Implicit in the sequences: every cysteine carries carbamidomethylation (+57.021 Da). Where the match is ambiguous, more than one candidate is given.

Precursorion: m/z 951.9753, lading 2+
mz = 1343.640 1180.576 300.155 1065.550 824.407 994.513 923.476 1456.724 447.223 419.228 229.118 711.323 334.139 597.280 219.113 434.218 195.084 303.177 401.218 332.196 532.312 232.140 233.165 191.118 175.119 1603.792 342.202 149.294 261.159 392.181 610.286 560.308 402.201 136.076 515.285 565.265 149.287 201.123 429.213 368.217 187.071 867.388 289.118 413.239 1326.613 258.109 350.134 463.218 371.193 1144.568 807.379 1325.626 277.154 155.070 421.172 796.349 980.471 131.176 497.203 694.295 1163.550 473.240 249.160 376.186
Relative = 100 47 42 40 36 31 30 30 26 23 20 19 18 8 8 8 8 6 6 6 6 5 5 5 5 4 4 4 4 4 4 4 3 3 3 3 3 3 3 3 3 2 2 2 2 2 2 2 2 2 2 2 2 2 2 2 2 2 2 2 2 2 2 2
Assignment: LDAFIYDAAVLNYMAGR
Confidence: 99%
Modifications: none
Elemental formula: C87H131N21O25S
Calculated monoisotopic mass: 1901.9346 Da
Bond coverage: 15 of 16
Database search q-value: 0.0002
Species: Mus musculus
Order not shown by the fragments: L1-D2
Peaks accounted for:
| m/z | ion |
|---|---|
| 175.119 | y1 |
| 232.140 | y2 |
| 303.177 | y3 |
| 434.218 | y4 |
| 597.280 | y5 |
| 711.323 | y6 |
| 824.407 | y7 |
| 923.476 | y8 |
| 994.513 | y9 |
| 1065.550 | y10 |
| 1180.576 | y11 |
| 1343.640 | y12 |
| 1456.724 | y13 |
| 1603.792 | y14 |
| 229.118 | b2 |
| 300.155 | b3 |
| 447.223 | b4 |
| 560.308 | b5 |
| 980.471 | b9 |
| 694.295 | y6-NH3 |
| 807.379 | y7-NH3 |
| 1163.550 | y11-NH3 |
| 1325.626 | y12-H2O |
| 1326.613 | y12-NH3 |
| 429.213 | b4-H2O |
| 201.123 | a2 |
| 419.228 | a4 |
| 532.312 | a5 |
| 187.071 | internal-DA |
| 191.118 | internal-AF-CO |
| 219.113 | internal-AF |
| 233.165 | internal-FI-CO |
| 249.160 | internal-IY-CO |
| 258.109 | internal-DAA |
| 261.159 | internal-FI |
| 277.154 | internal-IY |
| 332.196 | internal-AFI |
| 334.139 | internal-DAF |
| 350.134 | internal-YDA |
| 392.181 | internal-IYD |
| 421.172 | internal-YDAA |
| 463.218 | internal-IYDA |
| 136.076 | immonium Y |

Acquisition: Species sampled: Mus musculus. GFP nanobody immunoisolation; DTT reduction, IAA alkylation, TCA/acetone precipitation, trypsin/LysC digestion, HLB desalting; 20% of peptides analysed by nano-LC-MS/MS on a Q Exactive Plus with an 85 min gradient. The digestion used trypsin. Note that fragmentation was by HCD.